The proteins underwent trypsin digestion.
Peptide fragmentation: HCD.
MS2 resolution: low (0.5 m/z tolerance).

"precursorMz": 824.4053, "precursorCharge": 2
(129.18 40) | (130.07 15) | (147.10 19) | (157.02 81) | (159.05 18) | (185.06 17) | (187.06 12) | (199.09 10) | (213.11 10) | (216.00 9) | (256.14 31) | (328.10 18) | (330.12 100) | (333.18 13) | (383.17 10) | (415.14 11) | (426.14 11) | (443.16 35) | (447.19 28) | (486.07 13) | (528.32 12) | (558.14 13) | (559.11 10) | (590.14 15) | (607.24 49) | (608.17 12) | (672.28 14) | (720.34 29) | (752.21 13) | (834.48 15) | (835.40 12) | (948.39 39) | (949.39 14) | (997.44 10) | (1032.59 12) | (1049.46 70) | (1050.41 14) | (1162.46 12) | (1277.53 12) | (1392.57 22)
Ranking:
  [+43.0058]-IVDDLTNNLC[+57.0215]NSVK (likely, 80%)
Matched peaks:
- a1 or y1-H2O, 129.18
- y1, 147.10
- b1, 157.02
- b2, 256.14
- y3, 333.18
- y4, 447.19
- b4, 486.07
- y5-NH3, 590.14
- y5, 607.24
- y5 M+1, 608.17
- a6, 672.28
- y6, 720.34
- y7, 834.48
- y8, 948.39
- y8 M+1, 949.39
- y9, 1049.46
- y9 M+1, 1050.41
- y10, 1162.46
- y11, 1277.53
- y12, 1392.57